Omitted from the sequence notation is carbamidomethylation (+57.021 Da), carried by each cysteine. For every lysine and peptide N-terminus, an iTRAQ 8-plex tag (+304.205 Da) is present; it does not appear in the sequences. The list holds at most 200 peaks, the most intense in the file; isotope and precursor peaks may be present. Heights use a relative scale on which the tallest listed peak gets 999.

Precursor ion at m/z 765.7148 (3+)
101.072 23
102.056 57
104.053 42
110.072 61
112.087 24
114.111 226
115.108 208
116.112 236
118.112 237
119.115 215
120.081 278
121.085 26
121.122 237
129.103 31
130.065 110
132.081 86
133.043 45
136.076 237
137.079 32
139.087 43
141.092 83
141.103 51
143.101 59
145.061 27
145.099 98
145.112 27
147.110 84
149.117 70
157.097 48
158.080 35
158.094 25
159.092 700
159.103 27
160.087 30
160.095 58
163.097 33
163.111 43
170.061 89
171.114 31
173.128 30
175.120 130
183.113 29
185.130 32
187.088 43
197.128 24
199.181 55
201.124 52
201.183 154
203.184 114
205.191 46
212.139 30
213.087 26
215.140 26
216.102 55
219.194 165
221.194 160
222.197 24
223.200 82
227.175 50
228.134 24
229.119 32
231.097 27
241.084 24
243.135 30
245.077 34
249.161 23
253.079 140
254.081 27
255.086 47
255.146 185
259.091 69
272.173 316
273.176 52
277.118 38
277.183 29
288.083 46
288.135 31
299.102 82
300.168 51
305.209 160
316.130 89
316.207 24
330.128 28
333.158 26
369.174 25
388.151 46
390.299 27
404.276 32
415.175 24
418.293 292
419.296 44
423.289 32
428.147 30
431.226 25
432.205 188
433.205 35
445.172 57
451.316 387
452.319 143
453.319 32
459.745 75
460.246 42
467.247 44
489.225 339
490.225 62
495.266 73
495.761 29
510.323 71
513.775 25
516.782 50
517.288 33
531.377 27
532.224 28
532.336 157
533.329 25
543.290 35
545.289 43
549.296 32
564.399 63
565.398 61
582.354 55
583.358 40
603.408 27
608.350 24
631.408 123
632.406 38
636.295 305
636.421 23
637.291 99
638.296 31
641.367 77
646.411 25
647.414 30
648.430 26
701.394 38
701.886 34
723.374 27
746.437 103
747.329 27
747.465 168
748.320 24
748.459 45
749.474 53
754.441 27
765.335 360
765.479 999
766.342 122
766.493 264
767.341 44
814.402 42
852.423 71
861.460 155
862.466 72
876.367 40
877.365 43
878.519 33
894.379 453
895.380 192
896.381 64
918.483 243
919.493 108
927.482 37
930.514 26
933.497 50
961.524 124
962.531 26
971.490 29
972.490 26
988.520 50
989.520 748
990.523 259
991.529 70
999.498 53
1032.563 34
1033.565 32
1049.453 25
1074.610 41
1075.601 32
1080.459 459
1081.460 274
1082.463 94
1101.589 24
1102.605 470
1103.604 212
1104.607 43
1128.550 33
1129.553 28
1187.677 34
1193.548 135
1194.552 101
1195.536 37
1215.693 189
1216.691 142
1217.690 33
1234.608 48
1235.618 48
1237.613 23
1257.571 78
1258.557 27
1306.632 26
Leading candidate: LNVN(deam)DGALLWEEFGCPR
Probability correct: 99%
Close rivals: none
Precursor error: -3.6 ppm
Intensity explained: 54%
Neutral mass: 2294.123 Da
Fragment matches:
ion	m/z
E immonium	102.056
R-NH3 immonium	112.087
reporter ion	114.111
reporter ion	115.108
reporter ion	116.112
reporter ion	118.112
reporter ion	119.115
reporter ion	121.122
C(cam) immonium	133.043
y_1-NH3	158.094
W immonium	159.092
W immonium iso1	160.095
y_1	175.120
internal-AL	185.130
internal-LL-CO	199.181
internal-LL	227.175
internal-EE-CO	231.097
internal-EE-H2O	241.084
y_2-NH3	255.146
internal-EE	259.091
y_2	272.173
y_2 iso1	273.176
internal-EF	277.118
internal-N(deam)DG	288.083
internal-WE-CO	288.135
internal-WE	316.130
internal-VN(deam)D	330.128
a_1	390.299
y_3-NH3	415.175
b_1	418.293
b_1 iso1	419.296
y_3	432.205
y_3 iso1	433.205
internal-WEE	445.172
y_4	489.225
y_4 iso1	490.225
y_8-NH3^2+	532.224
b_2	532.336
a_3	603.408
b_3	631.408
b_3 iso1	632.406
y_5	636.295
b_4	746.437
y_6-H2O	747.329
y_6-NH3	748.320
b_5	861.460
b_5 iso1	862.466
y_7-H2O	876.367
y_7-NH3	877.365
y_7	894.379
y_7 iso1	895.380
y_7 iso2	896.381
b_6	918.483
b_6 iso1	919.493
a_7	961.524
a_7 iso1	962.531
b_7	989.520
b_7 iso1	990.523
b_7 iso2	991.529
a_8	1074.610
y_8	1080.459
y_8 iso1	1081.460
y_8 iso2	1082.463
b_8	1102.605
b_8 iso1	1103.604
b_8 iso2	1104.607
y_9	1193.548
y_9 iso1	1194.552
b_9	1215.693
b_9 iso1	1216.691
b_9 iso2	1217.690
y_10	1306.632

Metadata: The sample material stems from Penaeus vannamei. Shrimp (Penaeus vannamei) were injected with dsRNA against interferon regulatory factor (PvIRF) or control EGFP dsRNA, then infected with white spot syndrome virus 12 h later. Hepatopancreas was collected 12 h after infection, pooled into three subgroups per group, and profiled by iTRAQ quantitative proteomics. Proteolysis: trypsin. Run on Q Exactive HF.